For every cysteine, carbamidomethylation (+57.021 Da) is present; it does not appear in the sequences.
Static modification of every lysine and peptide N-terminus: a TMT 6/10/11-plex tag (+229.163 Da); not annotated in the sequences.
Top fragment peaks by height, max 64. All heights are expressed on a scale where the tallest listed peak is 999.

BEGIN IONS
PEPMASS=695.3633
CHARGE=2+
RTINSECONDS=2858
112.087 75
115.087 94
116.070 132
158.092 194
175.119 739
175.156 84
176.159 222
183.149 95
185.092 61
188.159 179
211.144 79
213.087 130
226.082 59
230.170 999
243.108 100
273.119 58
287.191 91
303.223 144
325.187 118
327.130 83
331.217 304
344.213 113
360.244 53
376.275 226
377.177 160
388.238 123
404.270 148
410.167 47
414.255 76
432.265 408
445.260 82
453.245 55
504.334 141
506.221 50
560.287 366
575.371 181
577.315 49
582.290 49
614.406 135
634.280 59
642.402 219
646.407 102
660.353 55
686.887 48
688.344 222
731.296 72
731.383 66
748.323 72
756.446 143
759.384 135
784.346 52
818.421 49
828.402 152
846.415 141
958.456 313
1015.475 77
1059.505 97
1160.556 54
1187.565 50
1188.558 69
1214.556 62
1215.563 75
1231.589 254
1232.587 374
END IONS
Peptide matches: {"TTPLNQESDR": "99%"}
PTMs: only the fixed ones
Calculated monoisotopic mass: 1388.7099 Da
Mass error: +1.6 ppm
Bond coverage: 7 of 9
Order not shown by the fragments: P3-L4, S8-D9
Annotation: 230.17 cleaved tag, 175.12 y1, 432.27 b2, 958.46 y8, 331.22 b1, 642.40 b4, 158.09 y1-NH3, 377.18 y3, 404.27 a2, 303.22 a1, 756.45 b5, 614.41 a4, 325.19 internal PLN, 1059.51 y9, 414.26 b2-H2O, 112.09 R-NH3 immonium, 748.32 y6, 731.30 y6-NH3, 634.28 y5, 273.12 y2-NH3, 453.25 internal PLNQ, 506.22 y4, 582.29 internal PLNQE

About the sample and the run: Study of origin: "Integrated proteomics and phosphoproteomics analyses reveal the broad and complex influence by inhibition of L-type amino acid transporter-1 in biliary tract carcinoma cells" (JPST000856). The sample is from Homo sapiens. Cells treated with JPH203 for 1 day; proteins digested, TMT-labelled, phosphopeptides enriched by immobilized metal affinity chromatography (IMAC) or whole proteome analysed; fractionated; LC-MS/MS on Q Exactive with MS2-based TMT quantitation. The sample: strain: KKU-100; material: biliary tract cancer cells; extract: whole proteome. Proteins were subjected to digestion with trypsin. The peptides were measured on Q Exactive.